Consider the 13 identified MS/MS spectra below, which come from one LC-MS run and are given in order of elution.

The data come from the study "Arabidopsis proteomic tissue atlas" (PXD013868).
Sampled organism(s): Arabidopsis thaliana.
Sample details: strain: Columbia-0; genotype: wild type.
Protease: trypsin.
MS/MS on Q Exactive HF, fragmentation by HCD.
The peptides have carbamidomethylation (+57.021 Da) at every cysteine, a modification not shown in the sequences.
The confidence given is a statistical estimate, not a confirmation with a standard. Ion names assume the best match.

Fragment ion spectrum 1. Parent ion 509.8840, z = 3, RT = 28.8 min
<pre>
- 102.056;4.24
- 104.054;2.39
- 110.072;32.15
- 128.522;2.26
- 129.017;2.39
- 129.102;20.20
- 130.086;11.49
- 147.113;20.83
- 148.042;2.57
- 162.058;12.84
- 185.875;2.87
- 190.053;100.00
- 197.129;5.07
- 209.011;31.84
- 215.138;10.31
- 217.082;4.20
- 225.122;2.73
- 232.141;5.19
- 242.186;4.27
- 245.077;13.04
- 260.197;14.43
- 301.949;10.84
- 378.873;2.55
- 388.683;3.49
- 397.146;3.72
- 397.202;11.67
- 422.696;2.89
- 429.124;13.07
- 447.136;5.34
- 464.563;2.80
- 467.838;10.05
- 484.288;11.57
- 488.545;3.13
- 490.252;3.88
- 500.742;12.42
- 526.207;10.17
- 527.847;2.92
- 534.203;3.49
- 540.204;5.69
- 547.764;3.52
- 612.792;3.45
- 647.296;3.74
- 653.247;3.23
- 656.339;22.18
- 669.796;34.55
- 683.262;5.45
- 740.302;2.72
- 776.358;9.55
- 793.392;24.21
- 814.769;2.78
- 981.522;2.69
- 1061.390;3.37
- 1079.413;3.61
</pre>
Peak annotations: 102.056 imm. E; 104.054 imm. M; 110.072 imm. H; 129.102 y1-H2O; 130.086 y1-NH3; 147.113 y1; 162.058 a1; 190.053 b1; 217.082 DE-CO internal; 242.186 y2-H2O; 245.077 DE internal; 260.197 y2; 397.146 HGDS internal; 397.202 y7++; 447.136 DEDS internal; 484.288 y4; 490.252 y9++; 547.764 y10++; 656.339 y6; 669.796 y12++; 793.392 y7
Best hit: [Acetyl]-M[Oxidation]DEDSVHGDSHLK
Certainty: firm
Calculated mass: 1526.6307 Da
Error: -0.4 ppm
Explained intensity: 66%
Precursor neutral mass: 1526.630 Da

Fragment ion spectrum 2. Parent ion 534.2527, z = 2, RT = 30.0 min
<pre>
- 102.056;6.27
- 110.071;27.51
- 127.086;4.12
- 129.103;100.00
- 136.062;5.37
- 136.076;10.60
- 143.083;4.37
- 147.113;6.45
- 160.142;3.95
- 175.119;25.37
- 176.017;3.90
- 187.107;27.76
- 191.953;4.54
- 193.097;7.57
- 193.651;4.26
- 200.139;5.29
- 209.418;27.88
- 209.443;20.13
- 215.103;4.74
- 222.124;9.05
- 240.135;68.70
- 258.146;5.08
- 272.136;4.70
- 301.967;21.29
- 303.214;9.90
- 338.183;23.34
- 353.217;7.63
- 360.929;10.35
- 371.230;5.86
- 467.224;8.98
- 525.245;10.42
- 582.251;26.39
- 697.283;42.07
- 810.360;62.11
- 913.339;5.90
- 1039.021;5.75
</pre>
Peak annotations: 102.056 a1; 136.076 imm. Y; 175.119 y1; 240.135 b2-H2O; 258.146 b2; 338.183 y2; 353.217 b3-H2O; 371.230 b3; 467.224 y3; 525.245 parent-H2O++; 582.251 y4; 697.283 y5; 810.360 y6
Best hit: EKIDDEYR
Certainty: firm
Calculated mass: 1066.4931 Da
Error: -2.1 ppm
Explained intensity: 48%
Precursor neutral mass: 1066.491 Da

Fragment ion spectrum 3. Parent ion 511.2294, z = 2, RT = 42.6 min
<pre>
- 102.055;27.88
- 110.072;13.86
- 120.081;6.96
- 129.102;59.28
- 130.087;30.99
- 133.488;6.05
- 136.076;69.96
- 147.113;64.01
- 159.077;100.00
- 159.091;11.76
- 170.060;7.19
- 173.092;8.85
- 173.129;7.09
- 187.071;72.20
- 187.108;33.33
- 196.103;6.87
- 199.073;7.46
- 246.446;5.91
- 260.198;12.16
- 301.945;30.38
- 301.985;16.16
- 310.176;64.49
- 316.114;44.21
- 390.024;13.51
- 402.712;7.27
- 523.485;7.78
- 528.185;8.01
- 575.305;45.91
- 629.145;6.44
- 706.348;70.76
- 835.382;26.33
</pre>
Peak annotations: 102.055 imm. E; 129.102 y1-H2O; 130.087 y1-NH3; 147.113 y1; 159.077 a2; 187.071 b2; 260.198 y2; 316.114 b3; 575.305 y5; 706.348 y6; 835.382 y7
Best hit: DAEMGEELK
Certainty: firm
Calculated mass: 1020.4434 Da
Error: +0.9 ppm
Explained intensity: 62%
Precursor neutral mass: 1020.444 Da

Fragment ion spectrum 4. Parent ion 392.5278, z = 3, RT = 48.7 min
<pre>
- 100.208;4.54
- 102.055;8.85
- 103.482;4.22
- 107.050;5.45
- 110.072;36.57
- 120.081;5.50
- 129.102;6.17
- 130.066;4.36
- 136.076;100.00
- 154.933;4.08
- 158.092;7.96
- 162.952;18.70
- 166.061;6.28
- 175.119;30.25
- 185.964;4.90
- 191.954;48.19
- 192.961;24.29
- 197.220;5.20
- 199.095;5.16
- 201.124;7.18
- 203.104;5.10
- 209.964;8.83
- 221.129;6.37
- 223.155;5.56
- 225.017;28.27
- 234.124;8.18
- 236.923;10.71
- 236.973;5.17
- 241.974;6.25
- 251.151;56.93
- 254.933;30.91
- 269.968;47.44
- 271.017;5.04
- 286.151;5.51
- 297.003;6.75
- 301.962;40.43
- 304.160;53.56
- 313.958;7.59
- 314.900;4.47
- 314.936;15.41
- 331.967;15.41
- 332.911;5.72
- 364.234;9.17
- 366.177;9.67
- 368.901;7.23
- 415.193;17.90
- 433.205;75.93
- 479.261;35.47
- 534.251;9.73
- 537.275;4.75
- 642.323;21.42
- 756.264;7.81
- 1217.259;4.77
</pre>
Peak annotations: 102.055 imm. E; 110.072 imm. H; 136.076 imm. Y; 158.092 y1-NH3; 175.119 y1; 223.155 a2; 251.151 b2; 286.151 y2-H2O; 304.160 y2; 364.234 b3; 366.177 HLD internal; 415.193 y3-H2O; 433.205 y3; 479.261 b4; 534.251 y4; 642.323 b5
Best hit: LHLDYTEER
Certainty: firm
Calculated mass: 1174.5619 Da
Error: -0.2 ppm
Explained intensity: 53%
Precursor neutral mass: 1174.562 Da

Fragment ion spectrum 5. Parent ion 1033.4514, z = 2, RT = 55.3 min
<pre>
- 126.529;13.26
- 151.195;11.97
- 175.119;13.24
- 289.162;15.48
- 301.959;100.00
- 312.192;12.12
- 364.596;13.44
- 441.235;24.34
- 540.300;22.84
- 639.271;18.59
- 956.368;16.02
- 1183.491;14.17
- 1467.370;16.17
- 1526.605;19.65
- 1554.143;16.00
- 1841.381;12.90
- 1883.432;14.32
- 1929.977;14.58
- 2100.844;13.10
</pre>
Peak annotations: 175.119 y1; 312.192 b3; 441.235 b4; 540.300 b5; 639.271 y5; 956.368 y8; 1183.491 y11; 1526.605 y14
Best hit: TPLEVNNDGGLSDDTM[Oxidation]ESR
Certainty: good
Calculated mass: 2064.8906 Da
Error: -1.1 ppm
Explained intensity: 37%
Precursor neutral mass: 2064.888 Da

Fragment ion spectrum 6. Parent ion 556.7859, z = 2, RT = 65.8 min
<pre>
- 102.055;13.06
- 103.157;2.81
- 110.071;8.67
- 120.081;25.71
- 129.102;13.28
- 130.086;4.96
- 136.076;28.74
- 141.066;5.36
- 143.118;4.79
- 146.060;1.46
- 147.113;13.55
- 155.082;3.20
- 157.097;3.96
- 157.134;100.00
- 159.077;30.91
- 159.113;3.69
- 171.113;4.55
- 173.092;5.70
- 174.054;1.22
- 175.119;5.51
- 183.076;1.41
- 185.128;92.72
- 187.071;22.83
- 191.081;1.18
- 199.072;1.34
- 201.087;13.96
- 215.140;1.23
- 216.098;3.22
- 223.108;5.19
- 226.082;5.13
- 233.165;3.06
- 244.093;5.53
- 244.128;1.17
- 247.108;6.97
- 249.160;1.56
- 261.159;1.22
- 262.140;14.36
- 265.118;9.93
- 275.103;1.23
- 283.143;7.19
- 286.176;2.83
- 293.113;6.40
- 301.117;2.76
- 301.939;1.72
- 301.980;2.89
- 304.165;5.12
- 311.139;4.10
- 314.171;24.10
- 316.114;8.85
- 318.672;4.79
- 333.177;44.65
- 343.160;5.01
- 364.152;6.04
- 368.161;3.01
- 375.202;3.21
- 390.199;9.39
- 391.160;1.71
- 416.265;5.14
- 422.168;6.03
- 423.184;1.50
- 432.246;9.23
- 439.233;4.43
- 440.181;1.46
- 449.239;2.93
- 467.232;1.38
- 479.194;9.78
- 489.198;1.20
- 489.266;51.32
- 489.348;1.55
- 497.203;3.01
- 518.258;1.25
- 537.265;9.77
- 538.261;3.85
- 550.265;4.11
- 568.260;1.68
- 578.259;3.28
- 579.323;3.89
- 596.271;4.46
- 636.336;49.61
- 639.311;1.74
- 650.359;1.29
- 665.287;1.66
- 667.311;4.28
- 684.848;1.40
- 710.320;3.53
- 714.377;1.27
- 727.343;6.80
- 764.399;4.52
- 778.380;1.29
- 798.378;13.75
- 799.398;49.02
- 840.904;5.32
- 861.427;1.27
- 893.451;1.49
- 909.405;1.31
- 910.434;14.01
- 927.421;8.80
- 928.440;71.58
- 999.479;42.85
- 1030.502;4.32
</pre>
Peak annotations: 102.055 imm. E; 120.081 imm. F; 129.102 y1-H2O; 130.086 y1-NH3; 136.076 imm. Y; 147.113 y1; 157.097 GV internal; 157.134 a2; 159.077 AD-CO internal; 173.092 AE-CO internal; 183.076 AE-H2O internal; 185.128 b2; 187.071 AD internal; 201.087 AE internal; 244.128 y2-H2O; 262.140 y2; 265.118 EY-CO internal; 275.103 EY-H2O internal; 283.143 YF-CO internal; 286.176 a3; 293.113 EY internal; 304.165 FGV internal; 311.139 YF internal; 314.171 b3; 318.672 y6++; 333.177 y3; 343.160 GVAD internal; 364.152 AEY internal; 368.161 YFG internal; 375.202 FGVA internal; 422.168 EYF-H2O internal; 432.246 y4; 440.181 EYF internal; 467.232 YFGV internal; 489.266 y5; 497.203 EYFG internal; 636.336 y6; 799.398 y7; 910.434 y8-H2O; 928.440 y8; 999.479 y9
Best hit: LAEYFGVADK
Certainty: firm
Calculated mass: 1111.5550 Da
Error: +2.0 ppm
Explained intensity: 78%
Precursor neutral mass: 1111.557 Da
Probably mixed in: IGENEPSEHSIHENAYGLAR, charge 4, m/z 556.52; its peaks: 171.113 b2; 175.119 y1; 416.265 y4; 579.323 y5; 650.359 y6; 893.451 y8; 1030.502 y9

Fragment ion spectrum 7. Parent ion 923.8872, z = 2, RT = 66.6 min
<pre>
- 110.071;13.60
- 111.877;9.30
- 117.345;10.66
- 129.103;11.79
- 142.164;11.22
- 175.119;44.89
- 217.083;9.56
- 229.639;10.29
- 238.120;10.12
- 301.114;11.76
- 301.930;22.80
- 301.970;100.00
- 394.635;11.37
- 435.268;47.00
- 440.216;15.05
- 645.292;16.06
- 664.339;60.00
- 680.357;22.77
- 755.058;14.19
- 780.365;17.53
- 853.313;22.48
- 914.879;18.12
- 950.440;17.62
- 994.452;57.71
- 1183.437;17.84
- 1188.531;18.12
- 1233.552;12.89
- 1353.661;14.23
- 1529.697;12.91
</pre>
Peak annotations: 110.071 imm. H; 175.119 y1; 301.114 QDG internal; 435.268 y3; 645.292 y12++; 664.339 y6; 853.313 b8; 914.879 parent-H2O++; 994.452 y9; 1183.437 b11; 1188.531 y11
Best hit: [Gln->pyro-Glu]-QMEGETGHSQDGGDLFR
Certainty: good
Calculated mass: 1845.7588 Da
Error: +0.6 ppm
Explained intensity: 49%
Precursor neutral mass: 1845.760 Da

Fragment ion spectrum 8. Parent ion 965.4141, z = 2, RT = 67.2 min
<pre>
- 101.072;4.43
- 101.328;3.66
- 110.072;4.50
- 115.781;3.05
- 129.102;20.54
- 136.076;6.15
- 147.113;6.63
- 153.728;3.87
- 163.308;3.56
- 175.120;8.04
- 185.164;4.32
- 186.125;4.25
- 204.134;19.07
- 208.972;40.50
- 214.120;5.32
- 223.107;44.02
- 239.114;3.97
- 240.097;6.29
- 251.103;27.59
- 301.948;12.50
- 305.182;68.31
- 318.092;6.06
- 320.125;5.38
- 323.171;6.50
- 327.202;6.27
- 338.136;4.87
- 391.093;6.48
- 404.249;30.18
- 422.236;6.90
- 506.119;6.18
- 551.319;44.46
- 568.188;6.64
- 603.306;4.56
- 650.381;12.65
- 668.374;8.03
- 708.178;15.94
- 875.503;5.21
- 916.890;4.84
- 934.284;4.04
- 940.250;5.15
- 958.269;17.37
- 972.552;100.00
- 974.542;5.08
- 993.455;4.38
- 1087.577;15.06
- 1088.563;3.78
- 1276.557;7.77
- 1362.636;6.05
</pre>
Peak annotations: 101.072 imm. Q; 129.102 y1-H2O; 136.076 imm. Y; 147.113 y1; 186.125 y2-H2O; 204.134 y2; 223.107 a2; 251.103 b2; 305.182 y3; 318.092 SDD internal; 320.125 b3-H2O; 323.171 PPQ internal; 338.136 b3; 391.093 DDC internal; 404.249 y4; 422.236 PPQV internal; 506.119 DDCD internal; 551.319 y5; 568.188 b5; 650.381 y6; 668.374 PPQVFV internal; 875.503 y8; 958.269 b8; 972.552 y9; 1087.577 y10; 1362.636 y12
Best hit: SYSDDCDDPPQVFVTGK
Certainty: firm
Calculated mass: 1928.8098 Da
Error: +2.0 ppm
Explained intensity: 75%
Precursor neutral mass: 1928.814 Da

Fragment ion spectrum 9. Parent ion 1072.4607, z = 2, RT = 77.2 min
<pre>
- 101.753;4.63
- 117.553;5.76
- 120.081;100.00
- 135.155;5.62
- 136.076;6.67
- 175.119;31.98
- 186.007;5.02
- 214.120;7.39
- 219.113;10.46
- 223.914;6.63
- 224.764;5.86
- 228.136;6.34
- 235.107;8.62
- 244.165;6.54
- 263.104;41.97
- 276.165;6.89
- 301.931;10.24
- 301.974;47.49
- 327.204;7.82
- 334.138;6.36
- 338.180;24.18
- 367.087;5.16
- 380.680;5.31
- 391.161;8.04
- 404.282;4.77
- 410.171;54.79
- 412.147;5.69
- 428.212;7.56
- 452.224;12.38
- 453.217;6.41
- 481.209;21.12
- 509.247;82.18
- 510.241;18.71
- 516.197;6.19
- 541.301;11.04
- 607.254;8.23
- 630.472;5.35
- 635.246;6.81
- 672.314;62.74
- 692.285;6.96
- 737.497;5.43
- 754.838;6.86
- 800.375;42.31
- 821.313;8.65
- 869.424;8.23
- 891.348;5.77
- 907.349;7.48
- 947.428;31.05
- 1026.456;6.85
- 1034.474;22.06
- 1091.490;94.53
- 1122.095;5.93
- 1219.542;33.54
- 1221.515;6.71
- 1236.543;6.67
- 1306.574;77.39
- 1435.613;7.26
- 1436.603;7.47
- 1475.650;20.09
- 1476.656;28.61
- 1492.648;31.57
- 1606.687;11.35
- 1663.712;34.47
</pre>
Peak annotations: 120.081 imm. F; 136.076 imm. Y; 175.119 y1; 219.113 FA internal; 235.107 a2; 263.104 b2; 334.138 DFA internal; 338.180 y2; 391.161 DFAG internal; 410.171 b3; 452.224 y3; 481.209 b4; 509.247 y4; 635.246 b6-NH3; 672.314 y5; 800.375 y6; 821.313 b8-NH3; 907.349 b9-H2O; 947.428 y7; 1034.474 y8; 1091.490 y9; 1219.542 y10; 1306.574 y11; 1435.613 y12; 1492.648 y13; 1606.687 y14; 1663.712 y15
Best hit: FDFAGNGESQGSFQYGNYR
Certainty: firm
Calculated mass: 2142.9031 Da
Error: +1.7 ppm
Explained intensity: 73%
Precursor neutral mass: 2142.907 Da

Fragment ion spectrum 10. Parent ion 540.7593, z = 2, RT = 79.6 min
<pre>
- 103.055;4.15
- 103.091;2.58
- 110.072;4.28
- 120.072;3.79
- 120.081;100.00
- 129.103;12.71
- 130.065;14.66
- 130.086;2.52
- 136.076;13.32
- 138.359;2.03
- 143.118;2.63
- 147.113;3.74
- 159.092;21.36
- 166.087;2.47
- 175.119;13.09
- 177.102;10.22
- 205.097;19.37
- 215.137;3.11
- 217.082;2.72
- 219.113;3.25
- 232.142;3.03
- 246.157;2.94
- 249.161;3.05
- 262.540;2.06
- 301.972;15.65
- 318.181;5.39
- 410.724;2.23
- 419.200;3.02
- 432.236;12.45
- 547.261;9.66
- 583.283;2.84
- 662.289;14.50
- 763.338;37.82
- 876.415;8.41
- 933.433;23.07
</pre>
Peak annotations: 120.081 imm. F; 159.092 imm. W; 175.119 y1; 177.102 a2; 205.097 b2; 215.137 LT internal; 217.082 TD internal; 246.157 y2; 318.181 b3; 432.236 y3; 547.261 y4; 662.289 y5; 763.338 y6; 876.415 y7; 933.433 y8
Best hit: FGLTDDWAR
Certainty: firm
Calculated mass: 1079.5036 Da
Error: +0.4 ppm
Explained intensity: 73%
Precursor neutral mass: 1079.504 Da

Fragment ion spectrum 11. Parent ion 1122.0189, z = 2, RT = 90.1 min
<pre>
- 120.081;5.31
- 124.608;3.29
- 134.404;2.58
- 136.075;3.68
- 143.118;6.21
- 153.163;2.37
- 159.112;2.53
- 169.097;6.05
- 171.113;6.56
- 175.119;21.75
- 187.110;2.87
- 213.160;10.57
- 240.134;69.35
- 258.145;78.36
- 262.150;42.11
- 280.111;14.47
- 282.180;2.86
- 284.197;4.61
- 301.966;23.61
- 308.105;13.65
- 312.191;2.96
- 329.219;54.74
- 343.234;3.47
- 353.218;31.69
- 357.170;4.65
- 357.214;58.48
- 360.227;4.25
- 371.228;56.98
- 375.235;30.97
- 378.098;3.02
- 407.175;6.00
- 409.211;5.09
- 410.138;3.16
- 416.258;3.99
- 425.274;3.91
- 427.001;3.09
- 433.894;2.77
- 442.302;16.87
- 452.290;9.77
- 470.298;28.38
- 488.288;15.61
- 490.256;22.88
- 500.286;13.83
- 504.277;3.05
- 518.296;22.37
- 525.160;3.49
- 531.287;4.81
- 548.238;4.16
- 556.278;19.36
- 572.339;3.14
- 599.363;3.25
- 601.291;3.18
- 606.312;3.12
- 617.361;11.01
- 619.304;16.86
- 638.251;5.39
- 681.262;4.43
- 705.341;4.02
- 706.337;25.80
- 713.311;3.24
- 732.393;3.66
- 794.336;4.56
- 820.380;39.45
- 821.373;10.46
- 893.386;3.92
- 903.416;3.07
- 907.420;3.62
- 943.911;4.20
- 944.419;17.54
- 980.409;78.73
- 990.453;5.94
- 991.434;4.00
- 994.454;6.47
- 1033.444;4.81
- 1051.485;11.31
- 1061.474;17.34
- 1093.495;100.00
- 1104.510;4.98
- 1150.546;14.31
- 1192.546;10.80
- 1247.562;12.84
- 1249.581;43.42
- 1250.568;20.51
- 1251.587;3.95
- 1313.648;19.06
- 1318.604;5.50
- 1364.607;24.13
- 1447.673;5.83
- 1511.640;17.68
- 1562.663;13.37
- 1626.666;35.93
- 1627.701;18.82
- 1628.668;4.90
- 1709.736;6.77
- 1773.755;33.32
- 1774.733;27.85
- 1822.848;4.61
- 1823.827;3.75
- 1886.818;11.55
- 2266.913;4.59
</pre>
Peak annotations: 120.081 imm. F; 143.118 AV-CO internal; 159.112 a2; 169.097 b2-H2O; 171.113 AV internal; 175.119 y1; 187.110 b2; 213.160 VL internal; 240.134 b3-H2O; 258.145 b3; 262.150 y2; 284.197 AVL internal; 329.219 a4; 357.214 b4; 360.227 VLF internal; 371.228 SAVL internal; 375.235 y3; 378.098 DM[Oxidation]D internal; 410.138 FDM[Oxidation] internal; 442.302 a5; 452.290 b5-H2O; 470.298 b5; 490.256 y4; 599.363 b6-H2O; 601.291 y5-H2O; 617.361 b6; 619.304 y5; 706.337 y6; 732.393 b7; 820.380 y7; 943.911 y16++; 980.409 y8; 994.454 b9; 1051.485 b10; 1093.495 y9; 1150.546 b11; 1192.546 y10; 1249.581 y11; 1364.607 y12; 1511.640 y13; 1562.663 y14-CH4SO; 1626.666 y14; 1709.736 y15-CH4SO; 1773.755 y15; 1886.818 y16
Best hit: VSAVLFDM[Oxidation]DGVLCNSEDLSR
Certainty: firm
Calculated mass: 2242.0246 Da
Error: -0.6 ppm
Explained intensity: 70%
Precursor neutral mass: 2242.023 Da

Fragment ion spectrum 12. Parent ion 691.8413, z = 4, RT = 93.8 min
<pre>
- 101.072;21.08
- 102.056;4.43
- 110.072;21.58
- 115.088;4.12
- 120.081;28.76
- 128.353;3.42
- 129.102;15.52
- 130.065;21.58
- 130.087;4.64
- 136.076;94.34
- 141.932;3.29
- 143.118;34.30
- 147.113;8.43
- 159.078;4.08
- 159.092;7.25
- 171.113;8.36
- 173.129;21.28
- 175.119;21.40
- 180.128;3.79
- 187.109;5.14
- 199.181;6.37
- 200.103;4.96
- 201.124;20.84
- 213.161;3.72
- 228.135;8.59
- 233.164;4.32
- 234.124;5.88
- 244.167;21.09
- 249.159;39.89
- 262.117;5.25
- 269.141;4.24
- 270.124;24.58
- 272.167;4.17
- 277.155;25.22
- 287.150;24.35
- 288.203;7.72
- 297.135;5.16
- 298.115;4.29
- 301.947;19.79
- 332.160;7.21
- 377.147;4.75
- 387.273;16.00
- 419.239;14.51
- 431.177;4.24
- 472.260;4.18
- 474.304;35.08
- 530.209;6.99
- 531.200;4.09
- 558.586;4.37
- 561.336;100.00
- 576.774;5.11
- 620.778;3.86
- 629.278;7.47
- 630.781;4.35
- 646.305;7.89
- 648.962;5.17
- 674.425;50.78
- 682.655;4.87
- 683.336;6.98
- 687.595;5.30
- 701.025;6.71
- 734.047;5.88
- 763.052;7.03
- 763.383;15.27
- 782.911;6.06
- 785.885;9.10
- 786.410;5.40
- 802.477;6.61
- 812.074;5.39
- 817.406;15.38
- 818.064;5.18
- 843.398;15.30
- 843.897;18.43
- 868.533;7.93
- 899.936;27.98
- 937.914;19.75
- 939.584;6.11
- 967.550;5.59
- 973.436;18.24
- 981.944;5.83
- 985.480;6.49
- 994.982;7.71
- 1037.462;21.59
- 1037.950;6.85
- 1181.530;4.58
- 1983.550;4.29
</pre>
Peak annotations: 101.072 a1; 102.056 imm. E; 110.072 imm. H; 136.076 imm. Y; 143.118 LG-CO internal; 159.092 imm. W; 171.113 LG internal; 173.129 LS-CO internal; 175.119 y1; 187.109 SV internal; 200.103 AQ internal; 201.124 LS internal; 213.161 VL internal; 272.167 y5-H2O++; 287.150 a2; 288.203 y2; 297.135 b2-H2O; 298.115 b2-NH3; 387.273 y3; 474.304 y4; 561.336 y5; 646.305 b5-H2O; 674.425 y6; 687.595 parent-NH3++++; 701.025 y19+++; 734.047 y20+++; 763.052 y21+++; 763.383 y21+++ isotope; 782.911 y14++; 802.477 y7; 817.406 y22+++; 899.936 y16-H2O++; 937.914 b16-NH3++; 973.436 b17-NH3++; 981.944 b17++; 985.480 y18-H2O++; 1037.462 b18-NH3++
Best hit: QWYSVLGNHDYRGDAEAQLSSVLR
Certainty: firm
Calculated mass: 2763.3365 Da
Error: -0.1 ppm
Explained intensity: 60%
Precursor neutral mass: 2763.336 Da

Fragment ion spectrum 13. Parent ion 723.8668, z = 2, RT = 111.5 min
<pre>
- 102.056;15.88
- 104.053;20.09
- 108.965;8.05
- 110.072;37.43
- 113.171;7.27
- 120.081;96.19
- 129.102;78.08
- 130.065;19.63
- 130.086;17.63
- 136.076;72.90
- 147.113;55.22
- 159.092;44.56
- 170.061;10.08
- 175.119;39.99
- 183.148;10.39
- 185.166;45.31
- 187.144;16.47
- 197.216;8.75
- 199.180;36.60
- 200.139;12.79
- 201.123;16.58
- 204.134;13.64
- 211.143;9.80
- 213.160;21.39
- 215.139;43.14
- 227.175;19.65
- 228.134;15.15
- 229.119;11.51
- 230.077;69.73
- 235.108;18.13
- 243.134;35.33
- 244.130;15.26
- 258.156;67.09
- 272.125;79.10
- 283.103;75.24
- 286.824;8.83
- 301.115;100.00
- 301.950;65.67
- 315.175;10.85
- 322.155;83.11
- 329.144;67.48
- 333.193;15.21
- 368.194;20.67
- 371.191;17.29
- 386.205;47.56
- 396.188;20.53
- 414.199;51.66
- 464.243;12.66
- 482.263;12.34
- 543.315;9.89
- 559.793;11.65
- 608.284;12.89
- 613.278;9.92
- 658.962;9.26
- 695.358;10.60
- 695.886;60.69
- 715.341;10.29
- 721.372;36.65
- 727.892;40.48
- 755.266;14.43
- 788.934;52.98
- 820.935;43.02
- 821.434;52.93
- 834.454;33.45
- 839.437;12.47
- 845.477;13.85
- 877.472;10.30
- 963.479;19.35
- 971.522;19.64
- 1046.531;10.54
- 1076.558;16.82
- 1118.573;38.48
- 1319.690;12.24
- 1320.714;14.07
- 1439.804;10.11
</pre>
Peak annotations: 104.053 imm. M; 110.072 imm. H; 120.081 imm. F; 129.102 y1-H2O; 130.086 y1-NH3; 147.113 y1; 159.092 imm. W; 230.077 b2; 329.144 b3; 333.193 y2; 559.793 y9++; 608.284 y5; 613.278 b5; 715.341 parent-NH3++; 721.372 y6; 821.434 b7-H2O; 834.454 y7; 839.437 b7; 971.522 y8; 1118.573 y9
Best hit: NDVFHLLSGMWK
Certainty: firm
Calculated mass: 1445.7126 Da
Error: +4.5 ppm
Explained intensity: 32%
Precursor neutral mass: 1445.719 Da